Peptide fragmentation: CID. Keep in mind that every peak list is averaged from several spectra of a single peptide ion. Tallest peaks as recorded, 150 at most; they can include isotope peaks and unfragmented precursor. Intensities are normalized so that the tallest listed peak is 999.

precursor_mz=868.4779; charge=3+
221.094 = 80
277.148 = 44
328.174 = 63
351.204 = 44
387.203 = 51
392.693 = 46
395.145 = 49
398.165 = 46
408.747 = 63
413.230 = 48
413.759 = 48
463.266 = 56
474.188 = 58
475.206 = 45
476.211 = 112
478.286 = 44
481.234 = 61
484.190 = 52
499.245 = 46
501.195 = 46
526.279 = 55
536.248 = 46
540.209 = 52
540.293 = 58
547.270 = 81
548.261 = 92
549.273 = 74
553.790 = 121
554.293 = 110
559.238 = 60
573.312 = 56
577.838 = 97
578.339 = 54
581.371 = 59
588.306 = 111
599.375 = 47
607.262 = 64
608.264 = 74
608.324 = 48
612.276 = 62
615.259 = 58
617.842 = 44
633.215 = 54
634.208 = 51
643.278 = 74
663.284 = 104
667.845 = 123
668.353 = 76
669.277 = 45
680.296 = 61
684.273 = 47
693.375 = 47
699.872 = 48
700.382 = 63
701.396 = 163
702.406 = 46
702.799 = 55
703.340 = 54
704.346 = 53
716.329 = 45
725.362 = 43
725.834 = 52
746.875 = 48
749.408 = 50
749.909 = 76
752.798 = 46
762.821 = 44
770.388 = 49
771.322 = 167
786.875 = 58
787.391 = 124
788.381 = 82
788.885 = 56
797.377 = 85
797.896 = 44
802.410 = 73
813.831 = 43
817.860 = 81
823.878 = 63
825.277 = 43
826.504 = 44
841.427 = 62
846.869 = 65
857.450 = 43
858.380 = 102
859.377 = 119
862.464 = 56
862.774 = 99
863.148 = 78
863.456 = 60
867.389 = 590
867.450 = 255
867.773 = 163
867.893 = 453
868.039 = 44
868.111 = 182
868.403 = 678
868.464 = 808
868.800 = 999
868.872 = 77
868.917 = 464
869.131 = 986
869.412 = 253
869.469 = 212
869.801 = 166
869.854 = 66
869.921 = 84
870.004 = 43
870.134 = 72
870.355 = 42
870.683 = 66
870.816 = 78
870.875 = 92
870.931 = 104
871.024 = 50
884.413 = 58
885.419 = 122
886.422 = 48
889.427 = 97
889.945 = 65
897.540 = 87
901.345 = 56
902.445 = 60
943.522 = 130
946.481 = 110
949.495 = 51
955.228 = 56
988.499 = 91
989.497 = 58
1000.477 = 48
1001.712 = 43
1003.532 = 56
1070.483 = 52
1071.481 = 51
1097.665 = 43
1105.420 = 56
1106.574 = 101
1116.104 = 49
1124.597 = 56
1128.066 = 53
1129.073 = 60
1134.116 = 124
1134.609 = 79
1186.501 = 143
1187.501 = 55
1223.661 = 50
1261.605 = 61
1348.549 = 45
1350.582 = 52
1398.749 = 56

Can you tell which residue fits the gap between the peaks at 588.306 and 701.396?
Gap 113.090: leucine or isoleucine (L/I), residue mass 113.084.

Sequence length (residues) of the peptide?
Residues: 23.

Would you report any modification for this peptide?
Yes (deamidation on N12).

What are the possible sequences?
SHLHIILEYVEN[+0.9840]GSLANIIKPNK - 0.99

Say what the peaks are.
351.204 is b6^2; 413.759 is y7^2; 463.266 is b8-H2O^2; 553.790 is b9^2; 554.293 is b9^2+i; 577.838 is y11^2; 578.339 is y11^2+i; 588.306 is b5; 599.375 is y5; 667.845 is b11^2; 668.353 is b11^2+i; 699.872 is y13^2; 700.382 is y13^2+i; 701.396 is b6; 702.406 is b6+i; 725.362 is b12^2; 749.408 is y14^2; 749.909 is y14^2+i; 788.381 is b14-H2O^2; 788.885 is b14-H2O^2+i; 797.377 is b14^2; 826.504 is y7; 862.464 is p-H2O^3; 862.774 is p-NH3^3; 868.464 is p^3; 868.800 is p^3+i; 869.131 is p^3+2i; 869.469 is p^3+3i; 889.427 is b16^2; 897.540 is y8; 943.522 is b8; 946.481 is b17^2; 1097.665 is y10; 1106.574 is b9; 1124.597 is y20-H2O^2; 1398.749 is y13

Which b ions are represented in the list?
b5, b6, b8, b9, b11, b12, b14, b16 and b17.

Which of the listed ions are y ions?
y5, y7, y8, y10, y11, y13 and y14.